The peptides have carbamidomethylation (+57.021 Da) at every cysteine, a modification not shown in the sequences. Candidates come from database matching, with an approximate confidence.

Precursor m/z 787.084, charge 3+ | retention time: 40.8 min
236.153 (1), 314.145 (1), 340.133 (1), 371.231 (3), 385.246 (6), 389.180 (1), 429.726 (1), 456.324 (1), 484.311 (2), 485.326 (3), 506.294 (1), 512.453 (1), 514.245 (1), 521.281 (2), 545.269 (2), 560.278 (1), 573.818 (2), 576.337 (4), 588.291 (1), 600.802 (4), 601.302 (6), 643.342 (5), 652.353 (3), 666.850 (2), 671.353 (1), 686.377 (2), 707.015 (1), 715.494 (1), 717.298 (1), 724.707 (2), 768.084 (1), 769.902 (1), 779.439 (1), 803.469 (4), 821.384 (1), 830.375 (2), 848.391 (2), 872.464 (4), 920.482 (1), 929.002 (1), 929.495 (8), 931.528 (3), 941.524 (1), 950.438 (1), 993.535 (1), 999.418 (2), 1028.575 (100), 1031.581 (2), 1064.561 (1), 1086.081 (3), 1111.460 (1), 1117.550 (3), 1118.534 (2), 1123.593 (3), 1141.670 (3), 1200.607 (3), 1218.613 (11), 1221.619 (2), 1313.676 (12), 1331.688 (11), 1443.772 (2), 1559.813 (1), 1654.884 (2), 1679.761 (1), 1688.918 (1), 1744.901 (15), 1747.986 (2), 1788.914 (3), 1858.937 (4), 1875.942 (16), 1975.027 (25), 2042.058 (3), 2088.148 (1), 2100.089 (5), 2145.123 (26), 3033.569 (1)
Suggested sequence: ITGIVSDDKGMTIPGANISVVGSK, near certain, 99%
Modified residues: none | Calculated mass: 2358.2465 Da | Explained intensity: 72% | Bond coverage: 13 of 23 | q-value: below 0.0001 | Source protein: TonB-linked outer membrane protein, SusC/RagA family (SAMN05444388_102529, A0A1M5JH18) | Residues: 33-56 | Measured neutral mass: 2358.230 Da | Order not fixed by the main ion series: G3-I4, D8-K9, G10-M11, G15-A16, N17-I18, S19-K24
Annotation: 576.34 y6; 803.47 y8; 931.53 y10; 1028.58 y11; 1141.67 y12; 1788.91 y18; 1875.94 y19; 1975.03 y20; 2145.12 y22; 1123.59 y23^2; 385.25 b4; 484.31 b5; 686.38 b7; 929.50 b9; 1117.55 b11; 1218.61 b12; 1331.69 b13; 236.15 y5-18^2; 1858.94 y19-17; 1064.56 y22-17^2; 1200.61 b12-18; 600.80 b12-18^2; 601.30 b12-17^2; 1313.68 b13-18; 769.90 b16-18^2; 371.23 internal TGIV

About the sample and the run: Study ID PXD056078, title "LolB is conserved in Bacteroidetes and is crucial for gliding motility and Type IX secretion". Biological source: Flavobacterium johnsoniae. Digestion: trypsin. The peptides were measured on timsTOF Pro.